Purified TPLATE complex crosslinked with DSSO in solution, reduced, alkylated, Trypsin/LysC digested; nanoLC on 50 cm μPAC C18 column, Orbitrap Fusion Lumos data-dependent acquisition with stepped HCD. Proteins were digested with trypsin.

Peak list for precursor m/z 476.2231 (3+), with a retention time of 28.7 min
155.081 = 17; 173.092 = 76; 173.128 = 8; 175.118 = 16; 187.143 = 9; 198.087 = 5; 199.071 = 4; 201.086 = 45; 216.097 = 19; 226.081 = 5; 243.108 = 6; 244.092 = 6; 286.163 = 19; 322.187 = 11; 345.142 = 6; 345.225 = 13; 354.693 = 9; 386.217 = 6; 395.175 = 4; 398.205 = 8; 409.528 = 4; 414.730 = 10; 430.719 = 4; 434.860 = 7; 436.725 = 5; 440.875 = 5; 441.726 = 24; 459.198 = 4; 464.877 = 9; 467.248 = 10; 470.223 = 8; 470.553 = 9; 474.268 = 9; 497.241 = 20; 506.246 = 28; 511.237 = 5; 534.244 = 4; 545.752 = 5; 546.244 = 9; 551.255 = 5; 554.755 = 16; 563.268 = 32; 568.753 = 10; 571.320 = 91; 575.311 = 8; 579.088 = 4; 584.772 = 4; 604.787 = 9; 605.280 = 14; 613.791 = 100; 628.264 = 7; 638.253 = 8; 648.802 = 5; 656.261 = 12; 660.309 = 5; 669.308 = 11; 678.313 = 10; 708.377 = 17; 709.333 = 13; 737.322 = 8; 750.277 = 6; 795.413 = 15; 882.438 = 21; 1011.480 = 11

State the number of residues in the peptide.
The peptide is 13 residues long.

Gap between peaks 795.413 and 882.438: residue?
The spacing of 87.025 matches serine (S), whose residue mass is 87.032.

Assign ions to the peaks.
y1 = 175.12, y3 = 345.23, y4 = 474.27, y5 = 571.32, y5²⁺ = 286.16, y6 = 708.38, y6²⁺ = 354.69, y7 = 795.41, y7²⁺ = 398.21, y8 = 882.44, y8²⁺ = 441.73, y9 = 1011.48, y9²⁺ = 506.25, y10²⁺ = 563.27, y11²⁺ = 613.79, y11³⁺ = 409.53, y12²⁺ = 678.31, b2 = 201.09, y9-H2O²⁺ = 497.24, y10-NH3²⁺ = 554.76, y11-H2O²⁺ = 604.79, y11-NH3²⁺ = 605.28, y12-H2O²⁺ = 669.31, a2 = 173.09, parent-H2O³⁺ = 470.22, parent-NH3³⁺ = 470.55, TN-H2O internal = 198.09, TN internal = 216.10, NE-H2O internal = 226.08, NE internal = 244.09, ETN internal = 345.14

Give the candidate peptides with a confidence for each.
AETNESSHPEGIR (confidence 99%)